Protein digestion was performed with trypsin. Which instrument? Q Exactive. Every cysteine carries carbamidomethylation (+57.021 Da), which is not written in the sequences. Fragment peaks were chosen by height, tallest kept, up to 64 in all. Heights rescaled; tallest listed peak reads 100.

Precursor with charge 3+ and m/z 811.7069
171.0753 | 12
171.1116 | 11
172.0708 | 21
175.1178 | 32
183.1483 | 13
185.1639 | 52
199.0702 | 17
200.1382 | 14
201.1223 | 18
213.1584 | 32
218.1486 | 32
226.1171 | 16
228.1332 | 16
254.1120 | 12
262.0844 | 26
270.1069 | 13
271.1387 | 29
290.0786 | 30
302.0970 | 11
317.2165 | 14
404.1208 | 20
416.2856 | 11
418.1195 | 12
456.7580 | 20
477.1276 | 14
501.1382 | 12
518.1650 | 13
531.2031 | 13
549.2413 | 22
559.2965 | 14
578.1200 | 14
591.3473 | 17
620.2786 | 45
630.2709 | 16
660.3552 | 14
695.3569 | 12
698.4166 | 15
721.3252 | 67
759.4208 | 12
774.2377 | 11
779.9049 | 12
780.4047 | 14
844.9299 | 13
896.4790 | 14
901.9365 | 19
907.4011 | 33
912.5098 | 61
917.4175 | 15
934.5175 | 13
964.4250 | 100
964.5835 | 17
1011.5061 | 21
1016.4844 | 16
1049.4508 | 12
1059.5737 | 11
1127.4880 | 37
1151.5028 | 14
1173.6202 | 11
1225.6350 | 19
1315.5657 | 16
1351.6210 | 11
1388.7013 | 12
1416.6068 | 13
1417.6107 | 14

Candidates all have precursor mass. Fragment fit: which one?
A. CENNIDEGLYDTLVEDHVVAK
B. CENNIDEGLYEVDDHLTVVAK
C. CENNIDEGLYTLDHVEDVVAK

Answer: C
The b and y ions that match come to 11 for A, 10 for B and 14 for C.

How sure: fairly confident
Peak identities: 218.1486 y2, 317.2165 y3, 416.2856 y4, 660.3552 y6, 759.4208 y7, 896.4790 y8, 1011.5061 y9, 1225.6350 y11, 1388.7013 y12, 779.9049 y14++, 901.9365 y16++, 290.0786 b2, 404.1208 b3, 518.1650 b4, 200.1382 y2-H2O, 201.1223 y2-NH3, 501.1382 b4-NH3, 262.0844 a2, 302.0970 internal DEG, 780.4047 y14++ isotope